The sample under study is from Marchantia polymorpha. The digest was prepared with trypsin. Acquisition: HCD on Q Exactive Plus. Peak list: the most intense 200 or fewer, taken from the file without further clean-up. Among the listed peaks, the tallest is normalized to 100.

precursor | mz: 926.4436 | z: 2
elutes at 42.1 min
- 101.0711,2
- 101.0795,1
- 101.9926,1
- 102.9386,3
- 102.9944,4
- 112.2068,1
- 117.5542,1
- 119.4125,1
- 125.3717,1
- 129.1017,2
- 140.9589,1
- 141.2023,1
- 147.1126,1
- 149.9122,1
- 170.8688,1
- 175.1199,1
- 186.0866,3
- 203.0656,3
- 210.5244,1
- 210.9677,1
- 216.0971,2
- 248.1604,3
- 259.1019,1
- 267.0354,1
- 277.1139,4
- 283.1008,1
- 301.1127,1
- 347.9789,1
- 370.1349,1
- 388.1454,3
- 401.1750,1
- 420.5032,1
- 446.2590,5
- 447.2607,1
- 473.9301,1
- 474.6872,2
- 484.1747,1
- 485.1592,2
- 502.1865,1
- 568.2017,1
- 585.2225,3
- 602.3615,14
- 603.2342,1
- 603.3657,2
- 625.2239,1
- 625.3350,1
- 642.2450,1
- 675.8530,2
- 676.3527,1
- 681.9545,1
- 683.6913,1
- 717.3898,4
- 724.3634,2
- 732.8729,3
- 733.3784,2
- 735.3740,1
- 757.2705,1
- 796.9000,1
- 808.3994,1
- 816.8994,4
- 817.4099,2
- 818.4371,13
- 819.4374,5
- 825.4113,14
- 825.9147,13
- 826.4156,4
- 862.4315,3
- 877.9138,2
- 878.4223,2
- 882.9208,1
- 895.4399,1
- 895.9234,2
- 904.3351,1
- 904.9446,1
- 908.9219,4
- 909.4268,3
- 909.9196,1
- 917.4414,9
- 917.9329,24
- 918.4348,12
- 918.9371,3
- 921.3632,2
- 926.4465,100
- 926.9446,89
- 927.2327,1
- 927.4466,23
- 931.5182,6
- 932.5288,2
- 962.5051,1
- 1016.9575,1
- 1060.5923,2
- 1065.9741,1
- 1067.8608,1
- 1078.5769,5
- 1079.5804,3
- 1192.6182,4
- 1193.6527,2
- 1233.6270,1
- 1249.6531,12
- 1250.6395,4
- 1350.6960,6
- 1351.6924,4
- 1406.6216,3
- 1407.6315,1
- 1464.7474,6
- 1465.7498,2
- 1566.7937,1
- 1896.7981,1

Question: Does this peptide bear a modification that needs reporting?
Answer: None.

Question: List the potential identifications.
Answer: SDGQNTGNFITDRPTTK [99%]

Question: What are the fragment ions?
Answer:
101.0711	imm. Q
129.1017	y(1)-H2O
147.1126	y(1)
186.0866	internal GQ
203.0656	b(2)
216.0971	internal NT
248.1604	y(2)
301.1127	internal DGQ
370.1349	b(4)-H2O
388.1454	b(4)
401.1750	internal GQNT
446.2590	y(4)
447.2607	y(4) isotope
484.1747	b(5)-H2O
485.1592	b(5)-NH3
502.1865	b(5)
585.2225	b(6)-H2O
602.3615	y(5)
603.2342	b(6)
603.3657	y(5) isotope
625.3350	y(11)++
642.2450	b(7)-H2O
675.8530	y(12)++
676.3527	y(12)++ isotope
717.3898	y(6)
724.3634	y(13)-NH3++
732.8729	y(13)++
733.3784	y(13)++ isotope
757.2705	b(8)-NH3
796.9000	y(14)++
816.8994	y(15)-NH3++
818.4371	y(7)
819.4374	y(7) isotope
825.4113	y(15)++
825.9147	y(15)++ isotope
826.4156	y(15)++ 2nd isotope
882.9208	y(16)++
904.3351	b(9)-NH3
917.4414	precursor-H2O++
917.9329	precursor-NH3++
918.4348	precursor-NH3++ isotope
918.9371	precursor-NH3++ 2nd isotope
921.3632	b(9)
926.4465	precursor++
926.9446	precursor++ isotope
927.4466	precursor++ 2nd isotope
931.5182	y(8)
932.5288	y(8) isotope
1078.5769	y(9)
1079.5804	y(9) isotope
1192.6182	y(10)
1249.6531	y(11)
1350.6960	y(12)
1351.6924	y(12) isotope
1406.6216	b(13)
1407.6315	b(13) isotope
1464.7474	y(13)
1465.7498	y(13) isotope